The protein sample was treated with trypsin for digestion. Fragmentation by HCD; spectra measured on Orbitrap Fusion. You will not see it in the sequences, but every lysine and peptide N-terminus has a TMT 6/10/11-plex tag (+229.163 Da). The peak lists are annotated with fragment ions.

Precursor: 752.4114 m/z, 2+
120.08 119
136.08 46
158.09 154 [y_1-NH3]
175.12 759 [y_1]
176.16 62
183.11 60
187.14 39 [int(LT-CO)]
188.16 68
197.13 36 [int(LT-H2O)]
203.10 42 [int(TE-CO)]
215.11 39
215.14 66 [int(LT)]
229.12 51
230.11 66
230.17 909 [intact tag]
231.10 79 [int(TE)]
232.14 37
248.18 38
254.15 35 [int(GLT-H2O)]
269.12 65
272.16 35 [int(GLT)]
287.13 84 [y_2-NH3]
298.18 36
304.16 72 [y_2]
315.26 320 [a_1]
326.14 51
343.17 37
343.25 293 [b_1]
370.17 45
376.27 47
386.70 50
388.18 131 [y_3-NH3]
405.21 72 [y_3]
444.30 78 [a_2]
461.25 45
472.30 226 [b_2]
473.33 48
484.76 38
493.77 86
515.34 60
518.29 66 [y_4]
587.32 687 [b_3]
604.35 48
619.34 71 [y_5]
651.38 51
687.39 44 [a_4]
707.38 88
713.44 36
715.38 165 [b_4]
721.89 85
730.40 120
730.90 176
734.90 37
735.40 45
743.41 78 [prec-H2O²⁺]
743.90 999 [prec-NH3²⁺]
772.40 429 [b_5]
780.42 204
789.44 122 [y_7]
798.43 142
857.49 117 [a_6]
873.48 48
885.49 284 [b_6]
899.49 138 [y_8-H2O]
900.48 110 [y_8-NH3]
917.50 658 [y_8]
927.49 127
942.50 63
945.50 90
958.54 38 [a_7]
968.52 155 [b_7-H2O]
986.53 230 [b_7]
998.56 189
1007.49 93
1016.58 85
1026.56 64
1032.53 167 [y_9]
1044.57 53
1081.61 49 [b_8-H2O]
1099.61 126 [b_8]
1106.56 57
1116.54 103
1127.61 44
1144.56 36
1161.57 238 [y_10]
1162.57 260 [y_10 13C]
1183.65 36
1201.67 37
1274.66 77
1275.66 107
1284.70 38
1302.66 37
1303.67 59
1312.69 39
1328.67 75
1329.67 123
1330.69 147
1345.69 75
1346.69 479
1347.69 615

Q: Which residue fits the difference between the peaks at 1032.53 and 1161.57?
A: For a gap of 129.04, the match is glutamate (E), with residue mass 129.04.

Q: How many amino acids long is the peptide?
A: A total of 11 residues.

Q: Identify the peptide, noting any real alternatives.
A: IEDQGLTLTER
Posterior probability: 99%
Competing matches: nothing close

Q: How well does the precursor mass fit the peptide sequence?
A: The calculated m/z comes out at 752.4144, for an error of -4.0 ppm.